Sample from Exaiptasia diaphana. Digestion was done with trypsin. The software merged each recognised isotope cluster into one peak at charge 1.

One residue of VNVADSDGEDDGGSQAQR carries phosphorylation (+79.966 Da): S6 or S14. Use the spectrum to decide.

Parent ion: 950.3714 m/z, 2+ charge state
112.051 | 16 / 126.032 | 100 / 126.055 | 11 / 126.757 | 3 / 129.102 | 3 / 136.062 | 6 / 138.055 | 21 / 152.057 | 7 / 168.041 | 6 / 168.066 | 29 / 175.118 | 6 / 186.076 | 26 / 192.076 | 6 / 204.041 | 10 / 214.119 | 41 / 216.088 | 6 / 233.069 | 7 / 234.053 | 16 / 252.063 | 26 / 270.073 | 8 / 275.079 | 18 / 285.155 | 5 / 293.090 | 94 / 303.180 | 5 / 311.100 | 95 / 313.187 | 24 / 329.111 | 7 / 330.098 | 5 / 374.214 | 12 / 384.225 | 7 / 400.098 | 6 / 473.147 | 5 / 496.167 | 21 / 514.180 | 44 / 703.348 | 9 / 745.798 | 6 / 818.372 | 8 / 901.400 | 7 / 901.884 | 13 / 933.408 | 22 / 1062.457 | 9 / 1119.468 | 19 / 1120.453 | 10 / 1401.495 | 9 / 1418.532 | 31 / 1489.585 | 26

There is a fit between y9 at 933.408, y10 at 1062.457 and y11 at 1119.468 and S6, and none between y9 at 933.408, y10 at 1062.457 and y11 at 1119.468 and S14. The peptide is VNVADS(+79.97)DGEDDGGSQAQR, with the modification on S6.

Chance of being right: 0.99
Assigned peaks:
| m/z | ion |
|---|---|
| 214.119 | b2 |
| 1418.532 | y14-H3PO4 |
| 1489.585 | y15-H3PO4 |
| 313.187 | b3 |
| 933.408 | y9 |
| 1119.468 | y11 |
| 374.214 | y3 |
| 1401.495 | y13 |
| 1062.457 | y10 |
| 703.348 | y7 |
| 818.372 | y8 |
| 901.400 | precursor-H3PO4++ |
| 384.225 | b4 |
| 175.118 | y1 |
| 303.180 | y2 |
| 285.155 | internal NVA |